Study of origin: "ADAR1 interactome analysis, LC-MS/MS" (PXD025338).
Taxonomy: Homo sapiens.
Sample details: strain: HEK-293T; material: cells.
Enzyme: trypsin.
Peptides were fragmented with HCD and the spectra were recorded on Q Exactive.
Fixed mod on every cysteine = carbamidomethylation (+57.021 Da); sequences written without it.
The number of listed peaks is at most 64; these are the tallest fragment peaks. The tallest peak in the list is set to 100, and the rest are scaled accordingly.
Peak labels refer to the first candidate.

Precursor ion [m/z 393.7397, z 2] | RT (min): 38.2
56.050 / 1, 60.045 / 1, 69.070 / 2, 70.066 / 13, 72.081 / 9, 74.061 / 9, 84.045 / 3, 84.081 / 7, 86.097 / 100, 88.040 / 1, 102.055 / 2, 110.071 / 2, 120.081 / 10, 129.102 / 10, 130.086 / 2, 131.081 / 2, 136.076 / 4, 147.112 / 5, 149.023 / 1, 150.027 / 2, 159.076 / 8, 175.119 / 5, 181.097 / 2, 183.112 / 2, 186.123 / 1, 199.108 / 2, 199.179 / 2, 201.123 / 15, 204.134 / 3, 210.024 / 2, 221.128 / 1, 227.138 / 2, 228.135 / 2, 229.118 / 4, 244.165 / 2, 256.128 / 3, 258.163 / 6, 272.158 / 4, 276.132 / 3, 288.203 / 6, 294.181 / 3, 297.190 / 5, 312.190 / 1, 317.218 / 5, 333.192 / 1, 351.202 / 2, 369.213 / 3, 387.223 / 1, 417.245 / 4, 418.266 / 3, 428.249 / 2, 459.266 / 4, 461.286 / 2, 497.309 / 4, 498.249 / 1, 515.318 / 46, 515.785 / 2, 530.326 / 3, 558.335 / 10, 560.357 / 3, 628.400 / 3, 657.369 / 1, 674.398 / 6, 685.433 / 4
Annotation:
* 147.112 = y1 +K
* 204.134 = y2 +G
* 317.218 = y3 +L
* 418.266 = y4 +T
* 515.318 = y5 +P
* 258.163 = y5^2
* 628.400 = y6 +I
* 159.076 = b2 +TG
* 272.158 = b3 +I
* 369.213 = b4 +P
* 129.102 = y1-H2O
* 130.086 = y1-NH3
* 186.123 = y2-H2O
* 201.123 = y4-NH3^2
* 497.309 = y5-H2O
* 351.202 = b4-H2O
* 74.061 = a1
* 131.081 = a2
* 244.165 = a3
* 181.097 = internal PT-H2O
* 199.108 = internal PT
* 294.181 = internal IPT-H2O
* 312.190 = internal IPT
* 70.066 = imm. P
* 84.081 = imm. K-NH3
* 86.097 = imm. L/I
Sequences that fit:
1. TGIPTLGK	0.99
Mods: none
Molecular formula: C35H63N9O11
Share of listed intensity explained: 68%
Backbone bonds with an ion: 6 of 7
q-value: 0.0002
Source protein: Bifunctional methylenetetrahydrofolate dehydrogenase/cyclohydrolase, mitochondrial (MTHFD2, P13995)
Protein positions: 187-194
Residues whose order the peaks leave open: T1-G2